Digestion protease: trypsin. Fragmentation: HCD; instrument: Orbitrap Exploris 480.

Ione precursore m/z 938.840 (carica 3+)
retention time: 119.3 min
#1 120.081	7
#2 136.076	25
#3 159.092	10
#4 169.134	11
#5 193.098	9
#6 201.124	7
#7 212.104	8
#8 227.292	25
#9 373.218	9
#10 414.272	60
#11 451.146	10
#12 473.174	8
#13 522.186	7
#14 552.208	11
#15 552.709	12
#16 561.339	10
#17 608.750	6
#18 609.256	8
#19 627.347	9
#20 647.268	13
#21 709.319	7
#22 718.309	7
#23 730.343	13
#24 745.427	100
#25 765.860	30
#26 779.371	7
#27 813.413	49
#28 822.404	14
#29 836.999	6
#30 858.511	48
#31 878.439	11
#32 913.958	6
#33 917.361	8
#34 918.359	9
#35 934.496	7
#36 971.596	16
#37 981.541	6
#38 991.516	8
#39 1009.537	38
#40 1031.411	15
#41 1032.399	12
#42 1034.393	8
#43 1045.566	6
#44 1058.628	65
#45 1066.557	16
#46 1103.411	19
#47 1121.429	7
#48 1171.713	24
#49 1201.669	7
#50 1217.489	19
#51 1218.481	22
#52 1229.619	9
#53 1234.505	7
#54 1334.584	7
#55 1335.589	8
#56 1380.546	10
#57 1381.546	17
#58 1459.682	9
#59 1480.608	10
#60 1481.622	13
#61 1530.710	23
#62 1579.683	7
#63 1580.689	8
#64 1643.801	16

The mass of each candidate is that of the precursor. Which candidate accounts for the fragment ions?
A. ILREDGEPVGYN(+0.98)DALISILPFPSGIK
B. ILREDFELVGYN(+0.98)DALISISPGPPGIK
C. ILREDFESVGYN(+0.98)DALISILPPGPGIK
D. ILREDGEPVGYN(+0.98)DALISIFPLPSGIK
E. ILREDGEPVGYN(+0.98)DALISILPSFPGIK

E
Matched b and y ion counts: 17 for A, 2 for B, 2 for C, 15 for D and 19 for E.

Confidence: 85%
Peak annotations: 414.272 = y4, 561.339 = y5, 745.427 = y7, 373.218 = y7++, 858.511 = y8, 971.596 = y9, 1058.628 = y10, 1171.713 = y11, 627.347 = b5, 813.413 = b7, 1009.537 = b9, 1066.557 = b10, 1229.619 = b11, 1459.682 = b13, 730.343 = b13++, 1530.710 = b14, 765.860 = b14++, 1643.801 = b15, 822.404 = b15++, 991.516 = b9-H2O, 981.541 = a9, 201.124 = internal IS, 451.146 = internal GYN(+0.98)D, 647.268 = internal PVGYN(+0.98)D, 120.081 = imm. F, 136.076 = imm. Y